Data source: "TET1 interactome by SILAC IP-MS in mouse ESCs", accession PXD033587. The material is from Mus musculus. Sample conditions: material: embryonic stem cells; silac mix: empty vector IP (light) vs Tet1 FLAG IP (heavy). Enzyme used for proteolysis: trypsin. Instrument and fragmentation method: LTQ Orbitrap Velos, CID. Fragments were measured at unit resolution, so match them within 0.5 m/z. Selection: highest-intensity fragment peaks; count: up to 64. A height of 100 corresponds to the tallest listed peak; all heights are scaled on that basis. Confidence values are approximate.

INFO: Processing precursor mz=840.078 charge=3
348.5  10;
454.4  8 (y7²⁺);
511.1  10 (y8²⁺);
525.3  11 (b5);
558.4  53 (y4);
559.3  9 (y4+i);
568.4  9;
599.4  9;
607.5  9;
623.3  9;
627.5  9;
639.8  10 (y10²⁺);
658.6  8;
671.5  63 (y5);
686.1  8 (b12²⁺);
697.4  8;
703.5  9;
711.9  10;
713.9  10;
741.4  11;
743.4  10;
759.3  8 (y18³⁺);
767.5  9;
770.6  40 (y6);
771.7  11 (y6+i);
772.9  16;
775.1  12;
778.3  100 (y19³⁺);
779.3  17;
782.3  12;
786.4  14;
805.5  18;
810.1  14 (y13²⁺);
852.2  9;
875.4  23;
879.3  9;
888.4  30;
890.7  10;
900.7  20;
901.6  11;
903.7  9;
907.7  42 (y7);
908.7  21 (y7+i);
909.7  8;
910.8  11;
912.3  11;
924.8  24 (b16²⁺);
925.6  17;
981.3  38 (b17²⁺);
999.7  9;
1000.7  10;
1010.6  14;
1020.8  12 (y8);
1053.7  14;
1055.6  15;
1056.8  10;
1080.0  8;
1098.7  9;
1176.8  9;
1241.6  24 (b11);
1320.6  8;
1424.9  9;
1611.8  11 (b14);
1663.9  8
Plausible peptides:
1) ADGR[Label:13C(6)15N(4)]DTNC[Carbamidomethyl]PEDEQLHVLPLYR[Label:13C(6)15N(4)] 99%
Molecular formula: C93[13C]12H164N24[15N]8O37S
Matched intensity: 50%
Bond coverage: 11 of 20
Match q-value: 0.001
Neutral mass: 2517.212 Da